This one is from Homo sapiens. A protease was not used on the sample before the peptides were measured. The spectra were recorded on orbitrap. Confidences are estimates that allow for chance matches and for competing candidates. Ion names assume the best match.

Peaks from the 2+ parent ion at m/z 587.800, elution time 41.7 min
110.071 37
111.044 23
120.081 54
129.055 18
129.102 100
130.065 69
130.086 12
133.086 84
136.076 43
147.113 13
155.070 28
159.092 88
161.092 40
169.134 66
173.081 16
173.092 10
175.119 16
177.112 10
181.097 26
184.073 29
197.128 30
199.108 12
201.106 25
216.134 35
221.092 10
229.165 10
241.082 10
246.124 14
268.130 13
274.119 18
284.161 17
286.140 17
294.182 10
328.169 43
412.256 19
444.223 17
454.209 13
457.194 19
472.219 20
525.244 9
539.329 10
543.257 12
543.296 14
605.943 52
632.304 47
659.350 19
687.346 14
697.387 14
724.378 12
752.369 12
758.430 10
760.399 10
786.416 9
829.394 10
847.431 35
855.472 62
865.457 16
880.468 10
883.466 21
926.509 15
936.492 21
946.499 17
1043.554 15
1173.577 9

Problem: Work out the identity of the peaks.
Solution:
m/z 159.092: Imm-W
m/z 161.092: y2
m/z 201.106: a2
m/z 268.130: internal PTS-H2O
m/z 284.161: internal PVS
m/z 286.140: internal PTS
m/z 328.169: b3
m/z 412.256: internal PVSK
m/z 472.219: internal PTSW
m/z 543.257: internal PTSWA
m/z 543.296: b5
m/z 632.304: y6
m/z 760.399: y7
m/z 847.431: y8
m/z 946.499: y9
m/z 1043.554: y10

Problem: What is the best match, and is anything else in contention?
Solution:
1) MPVSKPTSWAA - 0.99

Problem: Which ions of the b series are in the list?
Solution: b3 and b5.

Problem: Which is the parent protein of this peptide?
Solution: YTH domain-containing family protein 1 (YTHDF1, Q9BYJ9), residues 226 to 236.